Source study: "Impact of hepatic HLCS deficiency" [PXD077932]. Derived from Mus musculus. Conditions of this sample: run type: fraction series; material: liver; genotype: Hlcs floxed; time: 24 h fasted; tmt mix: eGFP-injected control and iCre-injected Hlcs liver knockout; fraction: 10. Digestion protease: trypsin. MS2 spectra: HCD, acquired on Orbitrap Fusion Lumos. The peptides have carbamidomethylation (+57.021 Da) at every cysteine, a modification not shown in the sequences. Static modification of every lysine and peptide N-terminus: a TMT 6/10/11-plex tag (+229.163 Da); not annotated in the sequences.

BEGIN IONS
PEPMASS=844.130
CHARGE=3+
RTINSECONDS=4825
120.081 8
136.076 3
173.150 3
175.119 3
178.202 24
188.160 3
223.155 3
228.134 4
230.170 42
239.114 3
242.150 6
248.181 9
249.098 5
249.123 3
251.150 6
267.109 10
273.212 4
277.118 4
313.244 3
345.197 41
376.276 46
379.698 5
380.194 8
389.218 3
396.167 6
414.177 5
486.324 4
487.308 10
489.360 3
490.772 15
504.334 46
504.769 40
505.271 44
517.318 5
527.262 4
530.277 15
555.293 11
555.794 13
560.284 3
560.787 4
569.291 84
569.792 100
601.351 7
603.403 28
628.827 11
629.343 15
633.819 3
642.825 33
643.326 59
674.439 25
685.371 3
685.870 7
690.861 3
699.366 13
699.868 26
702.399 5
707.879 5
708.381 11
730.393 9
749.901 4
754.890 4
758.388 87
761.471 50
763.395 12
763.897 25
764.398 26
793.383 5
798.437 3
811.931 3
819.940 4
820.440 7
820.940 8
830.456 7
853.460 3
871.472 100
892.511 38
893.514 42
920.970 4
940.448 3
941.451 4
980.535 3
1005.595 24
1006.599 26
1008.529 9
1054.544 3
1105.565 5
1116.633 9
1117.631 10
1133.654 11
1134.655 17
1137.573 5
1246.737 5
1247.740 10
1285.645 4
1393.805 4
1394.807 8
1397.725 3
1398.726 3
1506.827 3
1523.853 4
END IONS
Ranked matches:
1. N[Deamidated]GQVELHEFLQLMSAVQK (prob. 99%)
Formula: C107[13C]8H186N26[15N]2O33S | Calculated mass: 2529.3667 Da | Intensity explained: 76% | Organism: Mus musculus | Neutral mass: 2529.368 Da | Stretches of unproven order: G2-Q3
Identified fragments:
y1 376.28
y2 504.33
y3 603.40
y4 674.44
y5 761.47
y6 892.51
y7 1005.60
y8 1133.65
y9 1246.74
y10 1393.81
y12++ 830.46
b1 345.20
b3 530.28
b4 629.34
b5 758.39
b6 871.47
b7 1008.53
b7++ 504.77
b8 1137.57
b8++ 569.29
b9++ 642.83
b10 1397.73
b10++ 699.37
b11++ 763.40
b12++ 819.94
y2-H2O 486.32
y2-NH3 487.31
y8-NH3 1116.63
b6-H2O 853.46
b8-H2O++ 560.28
b9-H2O++ 633.82
b11-NH3++ 754.89
a4 601.35
a5 730.39
a7 980.54
int(LH-CO) 223.16
int(QV) 228.13
int(HE-CO) 239.11
int(LQ) 242.15
int(HE-H2O) 249.10
int(EF-CO) 249.12
int(LH) 251.15
int(HE) 267.11
int(EF) 277.12
int(ELH) 380.19
int(FLQ) 389.22
int(HEF-H2O) 396.17
int(HEF) 414.18
int(LHEF) 527.26
imm F 120.08
whole tag 230.17
b7++ M+1 505.27
b8++ M+1 569.79
b12++ M+1 820.44
b12++ M+2 820.94
y6 M+1 893.51
y7 M+1 1006.60
y8-NH3 M+1 1117.63
b10 M+1 1398.73